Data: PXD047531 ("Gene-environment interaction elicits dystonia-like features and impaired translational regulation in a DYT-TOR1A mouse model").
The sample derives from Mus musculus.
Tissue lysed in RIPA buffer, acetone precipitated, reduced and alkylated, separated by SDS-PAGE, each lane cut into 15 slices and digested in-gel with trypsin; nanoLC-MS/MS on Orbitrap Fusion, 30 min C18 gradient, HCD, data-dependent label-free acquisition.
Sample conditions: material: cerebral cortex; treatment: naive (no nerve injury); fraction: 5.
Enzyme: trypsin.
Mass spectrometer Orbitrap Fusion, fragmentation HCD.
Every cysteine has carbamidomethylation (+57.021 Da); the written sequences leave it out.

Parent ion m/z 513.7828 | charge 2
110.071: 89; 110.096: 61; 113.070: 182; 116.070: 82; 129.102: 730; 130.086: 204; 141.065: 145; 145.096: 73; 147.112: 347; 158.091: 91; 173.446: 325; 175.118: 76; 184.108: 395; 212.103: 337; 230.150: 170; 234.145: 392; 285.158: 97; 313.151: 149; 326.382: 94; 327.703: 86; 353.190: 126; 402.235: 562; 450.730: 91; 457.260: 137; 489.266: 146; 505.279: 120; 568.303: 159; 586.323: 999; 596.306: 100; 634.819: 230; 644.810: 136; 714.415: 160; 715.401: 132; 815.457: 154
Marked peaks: [(113.070, "a1"), (129.102, "y1-H2O"), (130.086, "y1-NH3"), (141.065, "b1"), (147.112, "y1"), (184.108, "a2"), (212.103, "b2"), (230.150, "internal TK"), (234.145, "y2"), (285.158, "a3"), (313.151, "b3"), (402.235, "y4"), (489.266, "y5"), (568.303, "y6-H2O"), (586.323, "y6"), (714.415, "y7"), (815.457, "y8")]
Proposed sequence: [Delta:H(2)C(2)]-NATKPSPASK (prob. 90%)
PTMs: an acetaldehyde adduct on the N-terminus | Mass error: +0.5 ppm | Explained intensity: 72% | Bond coverage: 8 of 9 | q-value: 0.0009 | Order not fixed by the main ion series: P7-A8